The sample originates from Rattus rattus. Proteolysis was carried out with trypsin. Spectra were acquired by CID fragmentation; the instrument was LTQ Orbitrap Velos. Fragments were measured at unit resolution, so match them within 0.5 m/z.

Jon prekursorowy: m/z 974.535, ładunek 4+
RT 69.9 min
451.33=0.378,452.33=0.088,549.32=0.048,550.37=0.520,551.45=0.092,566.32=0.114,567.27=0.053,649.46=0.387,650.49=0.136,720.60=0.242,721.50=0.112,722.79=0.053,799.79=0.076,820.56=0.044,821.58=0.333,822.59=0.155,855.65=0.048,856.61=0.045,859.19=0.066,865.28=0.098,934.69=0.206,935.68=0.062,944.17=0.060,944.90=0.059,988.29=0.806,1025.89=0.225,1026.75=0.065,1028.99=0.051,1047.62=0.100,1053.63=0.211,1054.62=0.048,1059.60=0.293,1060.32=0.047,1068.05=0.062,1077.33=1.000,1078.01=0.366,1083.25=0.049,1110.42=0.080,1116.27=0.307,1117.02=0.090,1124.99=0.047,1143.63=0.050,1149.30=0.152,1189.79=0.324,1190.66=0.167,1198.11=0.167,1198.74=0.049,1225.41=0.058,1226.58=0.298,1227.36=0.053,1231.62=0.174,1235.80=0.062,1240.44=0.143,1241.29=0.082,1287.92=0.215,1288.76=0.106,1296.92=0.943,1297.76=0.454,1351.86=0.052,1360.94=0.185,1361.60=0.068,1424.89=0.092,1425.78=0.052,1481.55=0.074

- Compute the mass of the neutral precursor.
  A neutral mass of 3894.111 Da follows from (m/z − 1.00728) × 4.

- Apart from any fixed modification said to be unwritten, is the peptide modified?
  Yes, the peptide carries an iTRAQ 8-plex tag on the N-terminus and an iTRAQ 8-plex tag on K29.

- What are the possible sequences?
  1) [+304.2054]-TEESSELSNYVIQVDHLETIQQLLTAVVK[+304.2054] | 99%

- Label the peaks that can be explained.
  451.33 y1, 550.37 y2, 649.46 y3, 720.60 y4, 821.58 y5, 934.69 y6, 1226.58 y19 2+, 1078.01 y26 3+, 1124.99 b17 2+, 1189.79 b18 2+, 1240.44 b19 2+, 1296.92 b20 2+, 1360.94 b21 2+, 1424.89 b22 2+, 1481.55 b23 2+, 1059.60 b16-H2O 2+, 1116.27 b17-H2O 2+, 1287.92 b20-H2O 2+, 1351.86 b21-H2O 2+, 452.33 y1 iso1, 551.45 y2 iso1, 650.49 y3 iso1, 721.50 y4 iso1, 822.59 y5 iso1, 935.68 y6 iso1

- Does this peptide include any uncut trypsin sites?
  Zero.